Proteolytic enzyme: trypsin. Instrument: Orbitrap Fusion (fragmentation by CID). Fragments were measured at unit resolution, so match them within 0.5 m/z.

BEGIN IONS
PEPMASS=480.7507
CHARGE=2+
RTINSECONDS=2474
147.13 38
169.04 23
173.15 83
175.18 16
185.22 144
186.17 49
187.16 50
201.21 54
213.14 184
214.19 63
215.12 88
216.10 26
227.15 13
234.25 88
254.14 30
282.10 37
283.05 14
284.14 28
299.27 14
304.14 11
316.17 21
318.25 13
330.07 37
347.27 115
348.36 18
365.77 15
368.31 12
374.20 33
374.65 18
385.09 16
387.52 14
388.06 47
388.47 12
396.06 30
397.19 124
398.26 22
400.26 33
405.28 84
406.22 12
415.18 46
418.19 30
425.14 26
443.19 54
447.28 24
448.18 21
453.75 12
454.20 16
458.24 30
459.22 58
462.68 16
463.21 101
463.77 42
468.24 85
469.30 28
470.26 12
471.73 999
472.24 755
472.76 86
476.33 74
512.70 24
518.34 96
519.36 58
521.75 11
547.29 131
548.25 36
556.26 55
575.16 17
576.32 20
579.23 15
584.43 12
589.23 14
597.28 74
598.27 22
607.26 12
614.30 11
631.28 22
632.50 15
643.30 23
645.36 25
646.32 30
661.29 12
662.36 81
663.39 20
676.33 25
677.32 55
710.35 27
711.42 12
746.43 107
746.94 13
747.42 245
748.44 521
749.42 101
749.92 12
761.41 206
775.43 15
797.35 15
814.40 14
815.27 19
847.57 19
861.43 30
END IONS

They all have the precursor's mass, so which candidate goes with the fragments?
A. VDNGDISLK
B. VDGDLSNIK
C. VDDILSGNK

C

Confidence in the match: confident, 99%
What each peak is:
- 147.13: y1
- 187.16: a2
- 215.12: b2
- 330.07: b3
- 405.28: y4
- 406.22: y4 M+1
- 425.14: b4-H2O
- 443.19: b4
- 471.73: precursor-H2O++
- 518.34: y5
- 556.26: b5
- 631.28: y6
- 643.30: b6
- 746.43: y7
- 861.43: y8